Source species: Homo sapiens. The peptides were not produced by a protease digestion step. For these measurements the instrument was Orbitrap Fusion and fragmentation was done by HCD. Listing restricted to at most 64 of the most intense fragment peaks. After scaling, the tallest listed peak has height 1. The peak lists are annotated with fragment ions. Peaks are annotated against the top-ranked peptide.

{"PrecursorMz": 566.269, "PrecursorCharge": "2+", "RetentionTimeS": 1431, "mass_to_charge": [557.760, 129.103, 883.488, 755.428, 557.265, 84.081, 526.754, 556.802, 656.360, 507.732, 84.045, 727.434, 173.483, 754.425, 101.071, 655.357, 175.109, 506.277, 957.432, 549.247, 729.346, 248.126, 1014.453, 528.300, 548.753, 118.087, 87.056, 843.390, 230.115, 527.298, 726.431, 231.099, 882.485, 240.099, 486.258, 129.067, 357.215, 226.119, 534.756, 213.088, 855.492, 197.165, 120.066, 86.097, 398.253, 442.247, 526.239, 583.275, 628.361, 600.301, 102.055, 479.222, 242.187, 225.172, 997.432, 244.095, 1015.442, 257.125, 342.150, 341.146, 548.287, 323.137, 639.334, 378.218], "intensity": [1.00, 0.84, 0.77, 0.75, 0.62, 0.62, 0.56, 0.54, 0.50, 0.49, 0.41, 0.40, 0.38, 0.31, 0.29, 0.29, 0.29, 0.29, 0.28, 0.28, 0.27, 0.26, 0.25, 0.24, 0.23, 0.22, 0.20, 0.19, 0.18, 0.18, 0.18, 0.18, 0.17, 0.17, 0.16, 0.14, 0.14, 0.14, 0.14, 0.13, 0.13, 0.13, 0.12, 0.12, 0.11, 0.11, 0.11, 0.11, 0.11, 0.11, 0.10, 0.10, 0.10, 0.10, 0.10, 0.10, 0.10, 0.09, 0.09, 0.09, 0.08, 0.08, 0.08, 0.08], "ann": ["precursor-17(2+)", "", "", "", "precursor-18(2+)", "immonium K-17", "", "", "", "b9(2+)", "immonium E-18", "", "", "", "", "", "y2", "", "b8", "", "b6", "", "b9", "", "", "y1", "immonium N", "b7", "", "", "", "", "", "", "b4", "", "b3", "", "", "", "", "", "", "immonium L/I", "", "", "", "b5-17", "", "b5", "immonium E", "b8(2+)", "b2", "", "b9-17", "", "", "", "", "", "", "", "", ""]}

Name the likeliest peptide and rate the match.
KIDENENNGV - 0.99
Probable co-eluting peptide: RIQEQVQQT (2+, m/z 565.30): y1 120.066, y2 248.126, b3 398.253, b4 527.298, b5 655.357, b6 754.425, b7 882.485